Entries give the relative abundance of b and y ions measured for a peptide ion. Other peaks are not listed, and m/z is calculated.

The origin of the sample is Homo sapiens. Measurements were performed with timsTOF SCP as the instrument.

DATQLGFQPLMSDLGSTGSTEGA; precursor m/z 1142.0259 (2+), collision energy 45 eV
[377.167, 100] y4;[521.220, 65] y6;[529.262, 76] b5;[622.268, 87] y7;[733.352, 71] b7;[766.321, 19] y9;[861.410, 60] b8;[879.405, 78] y10
[994.432, 47] y11

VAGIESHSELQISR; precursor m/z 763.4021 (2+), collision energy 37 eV
[375.235, 39] y3;[503.294, 65] y4;[616.378, 82] y5;[745.420, 49] y6;[781.384, 37] b8;[832.452, 38] y7;[969.511, 100] y8;[1056.543, 44] y9

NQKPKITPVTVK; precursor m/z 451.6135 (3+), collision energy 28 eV
[347.229, 59] y3;[446.297, 79] y4;[491.818, 100] y9++;[543.350, 67] y5;[619.895, 18] y11++;[644.398, 15] y6;[757.482, 43] y7;[810.483, 5] b7
[885.577, 33] y8